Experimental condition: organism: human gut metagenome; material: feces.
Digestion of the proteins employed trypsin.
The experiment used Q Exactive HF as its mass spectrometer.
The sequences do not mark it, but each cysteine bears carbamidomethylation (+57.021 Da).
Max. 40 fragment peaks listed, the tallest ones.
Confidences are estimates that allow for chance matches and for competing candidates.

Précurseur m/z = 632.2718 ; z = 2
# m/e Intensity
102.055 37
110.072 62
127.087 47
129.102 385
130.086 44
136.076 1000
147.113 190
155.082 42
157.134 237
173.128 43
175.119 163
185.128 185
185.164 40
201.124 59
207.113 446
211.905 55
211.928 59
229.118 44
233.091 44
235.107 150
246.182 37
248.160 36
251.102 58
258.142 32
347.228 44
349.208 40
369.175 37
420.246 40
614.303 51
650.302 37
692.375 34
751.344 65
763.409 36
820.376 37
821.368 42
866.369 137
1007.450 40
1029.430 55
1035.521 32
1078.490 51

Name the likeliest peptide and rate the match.
AYYDTDDATTK
Estimated confidence: very strong, 99%

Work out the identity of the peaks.
y1 = 147.11; y2 = 248.16; y3 = 349.21; y4 = 420.25; y6 = 650.30; y7 = 751.34; y8 = 866.37; y9 = 1029.43; b2 = 235.11; y1-H2O = 129.10; y1-NH3 = 130.09; a2 = 207.11; immonium Y = 136.08

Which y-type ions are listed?
y1, y2, y3, y4, y6, y7, y8 and y9.

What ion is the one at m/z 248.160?
m/z 248.160 corresponds to y2, i.e. the last 2 residues (TK), charge 1+.

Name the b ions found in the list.
b2.

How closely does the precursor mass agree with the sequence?
The theoretical m/z is 632.2724, which gives an error of -1.0 ppm.